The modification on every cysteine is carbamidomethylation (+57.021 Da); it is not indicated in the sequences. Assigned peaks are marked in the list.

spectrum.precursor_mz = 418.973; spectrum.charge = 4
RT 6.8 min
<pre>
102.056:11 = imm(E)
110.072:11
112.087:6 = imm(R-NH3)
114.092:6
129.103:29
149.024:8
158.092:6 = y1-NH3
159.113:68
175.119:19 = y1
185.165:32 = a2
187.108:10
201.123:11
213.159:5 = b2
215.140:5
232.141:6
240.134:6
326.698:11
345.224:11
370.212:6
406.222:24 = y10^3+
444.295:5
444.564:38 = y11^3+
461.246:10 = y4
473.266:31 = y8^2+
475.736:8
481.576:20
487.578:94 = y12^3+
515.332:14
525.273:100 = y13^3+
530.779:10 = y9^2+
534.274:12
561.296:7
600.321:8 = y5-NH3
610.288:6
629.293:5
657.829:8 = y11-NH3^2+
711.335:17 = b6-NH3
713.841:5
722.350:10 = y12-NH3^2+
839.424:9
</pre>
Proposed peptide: VIEDRDSQLRSQAR - very high
PTMs: none | Formula: C67H117N25O25 | Calculated mass: 1671.8652 Da | Share of listed intensity explained: 61% | From protein: Nuclear pore complex protein Nup93 (NUP93, Q8N1F7) | Position in protein: 777-790 | Neutral mass: 1671.863 Da | Stretches of unproven order: S7-R10, S11-A13

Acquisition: Sample species: Homo sapiens. Recorded for this sample: material: ejaculated spermatozoa. The peptides come from proteins digested with trypsin. The fragmentation method was HCD.